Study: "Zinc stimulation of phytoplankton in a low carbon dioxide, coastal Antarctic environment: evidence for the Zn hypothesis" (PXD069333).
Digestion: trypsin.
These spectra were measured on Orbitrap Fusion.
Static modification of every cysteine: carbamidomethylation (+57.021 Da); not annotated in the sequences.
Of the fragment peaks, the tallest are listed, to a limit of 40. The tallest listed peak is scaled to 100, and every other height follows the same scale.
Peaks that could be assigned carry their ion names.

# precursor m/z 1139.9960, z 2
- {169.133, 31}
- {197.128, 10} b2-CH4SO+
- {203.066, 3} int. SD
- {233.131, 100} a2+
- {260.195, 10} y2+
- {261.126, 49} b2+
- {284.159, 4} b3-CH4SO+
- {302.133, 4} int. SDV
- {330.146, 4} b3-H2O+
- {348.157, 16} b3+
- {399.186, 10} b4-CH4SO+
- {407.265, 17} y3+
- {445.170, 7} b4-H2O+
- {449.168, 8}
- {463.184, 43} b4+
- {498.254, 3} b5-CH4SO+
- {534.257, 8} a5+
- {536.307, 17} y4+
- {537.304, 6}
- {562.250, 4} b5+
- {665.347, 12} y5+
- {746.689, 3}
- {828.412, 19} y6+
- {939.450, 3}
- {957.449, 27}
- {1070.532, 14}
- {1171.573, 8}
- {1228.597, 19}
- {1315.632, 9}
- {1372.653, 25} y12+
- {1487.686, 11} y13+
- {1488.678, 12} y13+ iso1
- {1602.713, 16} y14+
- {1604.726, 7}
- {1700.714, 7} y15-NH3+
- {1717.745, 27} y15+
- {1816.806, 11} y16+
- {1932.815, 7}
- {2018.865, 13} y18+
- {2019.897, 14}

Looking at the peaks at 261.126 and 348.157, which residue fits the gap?
Here the gap is 87.031, a match for serine (S) with its residue mass of 87.032.

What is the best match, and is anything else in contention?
{"M[Oxidation]ISDVDDDESGTIGYEEFLK": "near certain"}

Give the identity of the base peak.
m/z 233.131 is a2+: the first 2 residues (MI), charge 1+, minus CO.

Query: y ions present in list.
y2, y3, y4, y5, y6, y12, y13, y14, y15, y16 and y18.

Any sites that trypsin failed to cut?
Missed sites: 0.

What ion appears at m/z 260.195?
m/z: 260.195 | Ion: y2+ | Description: the last 2 residues (LK), charge 1+